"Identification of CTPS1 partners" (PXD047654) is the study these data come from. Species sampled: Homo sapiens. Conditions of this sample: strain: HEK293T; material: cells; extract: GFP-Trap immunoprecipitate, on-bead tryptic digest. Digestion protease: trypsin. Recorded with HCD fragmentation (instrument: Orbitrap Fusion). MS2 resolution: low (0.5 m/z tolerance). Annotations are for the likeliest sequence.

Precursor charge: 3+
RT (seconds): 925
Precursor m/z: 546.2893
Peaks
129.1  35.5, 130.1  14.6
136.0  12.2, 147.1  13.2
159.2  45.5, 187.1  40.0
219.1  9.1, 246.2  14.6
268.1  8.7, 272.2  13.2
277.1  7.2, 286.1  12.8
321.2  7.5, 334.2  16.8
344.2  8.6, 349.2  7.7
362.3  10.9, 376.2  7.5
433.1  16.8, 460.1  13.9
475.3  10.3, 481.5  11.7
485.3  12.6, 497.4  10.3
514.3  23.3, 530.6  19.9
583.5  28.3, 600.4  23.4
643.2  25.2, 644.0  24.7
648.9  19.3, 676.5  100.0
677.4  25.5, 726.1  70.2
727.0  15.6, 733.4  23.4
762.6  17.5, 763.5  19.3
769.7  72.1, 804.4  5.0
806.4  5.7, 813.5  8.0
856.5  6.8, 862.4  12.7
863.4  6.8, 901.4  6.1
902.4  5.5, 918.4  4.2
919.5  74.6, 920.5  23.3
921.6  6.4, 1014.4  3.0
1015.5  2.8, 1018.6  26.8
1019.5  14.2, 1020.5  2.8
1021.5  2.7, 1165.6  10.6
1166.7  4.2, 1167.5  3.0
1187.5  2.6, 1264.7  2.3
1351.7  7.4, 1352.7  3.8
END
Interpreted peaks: 147.1 (y1 +K), 362.3 (y3 +SK), 733.4 (y7), 862.4 (y8 +E), 919.5 (y9 +G), 460.1 (y9^2+), 1018.6 (y10 +V), 1165.6 (y11 +F), 583.5 (y11^2+), 1351.7 (y13 +GE), 726.1 (y14^2+ +V), 769.7 (y15^2+ +S), 187.1 (b2 +VS), 286.1 (b3 +V), 481.5 (b10^2+), 129.1 (y1-H2O), 344.2 (y3-H2O), 901.4 (y9-H2O), 268.1 (b3-H2O), 159.2 (a2), 676.5 (y13^2+ or y6), 863.4 (y8 13C), 920.5 (y9 13C), 1019.5 (y10 13C), 1166.7 (y11 13C), 1352.7 (y13 13C)
Proposed peptide: VSVGEFVGEGEGKSKK
Estimated confidence: 0.99
PTMs: none; Bonds covered: 11 of 15; Measured neutral mass: 1635.846 Da; Order not shown by the fragments: G4-E5, E11-K13, S14-K15